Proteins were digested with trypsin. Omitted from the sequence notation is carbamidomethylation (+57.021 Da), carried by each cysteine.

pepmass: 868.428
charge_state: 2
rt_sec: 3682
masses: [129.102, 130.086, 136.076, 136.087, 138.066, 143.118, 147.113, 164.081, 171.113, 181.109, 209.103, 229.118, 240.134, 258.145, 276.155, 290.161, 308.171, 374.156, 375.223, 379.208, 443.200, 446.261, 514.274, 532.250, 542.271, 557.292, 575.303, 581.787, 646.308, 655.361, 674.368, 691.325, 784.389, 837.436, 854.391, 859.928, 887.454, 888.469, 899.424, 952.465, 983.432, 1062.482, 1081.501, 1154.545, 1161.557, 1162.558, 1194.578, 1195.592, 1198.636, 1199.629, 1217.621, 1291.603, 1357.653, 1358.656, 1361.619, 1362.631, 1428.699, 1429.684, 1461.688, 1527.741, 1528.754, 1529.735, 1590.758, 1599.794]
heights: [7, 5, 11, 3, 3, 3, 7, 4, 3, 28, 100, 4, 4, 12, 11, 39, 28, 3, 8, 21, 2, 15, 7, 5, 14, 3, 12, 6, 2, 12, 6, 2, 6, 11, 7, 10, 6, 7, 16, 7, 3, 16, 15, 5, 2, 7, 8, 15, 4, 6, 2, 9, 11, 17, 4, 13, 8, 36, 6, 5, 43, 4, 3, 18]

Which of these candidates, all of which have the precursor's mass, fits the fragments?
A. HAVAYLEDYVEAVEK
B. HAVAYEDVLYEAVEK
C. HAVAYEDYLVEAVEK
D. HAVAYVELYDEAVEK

Option: A; peptide: HAVAYLEDYVEAVEK.

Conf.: 99%
Fragment assignments: y1+ +K 147.113; y2+ +E 276.155; y3+ +V 375.223; y4+ +A 446.261; y5+ +E 575.303; y6+ +V 674.368; y7+ +Y 837.436; y8+ +D 952.465; y9+ +E 1081.501; y10+ +L 1194.578; y11+ +Y 1357.653; y12+ +A 1428.699; y13+ +V 1527.741; b2+ +HA 209.103; b3+ +V 308.171; b4+ +A 379.208; b5+ +Y 542.271; b6+ +L 655.361; b7+ +E 784.389; b8+ +D 899.424; b9+ +Y 1062.482; b10+ +V 1161.557; y1-H2O+ 129.102; y1-NH3+ 130.086; y2-H2O+ 258.145; y5-H2O+ 557.292; y9-H2O++ 532.250; b3-H2O+ 290.161; a2+ 181.109; a5+ 514.274; internal-AV-CO 143.118; internal-AV 171.113; internal-VE 229.118; imm Y 136.076; y11+ M+1 1358.656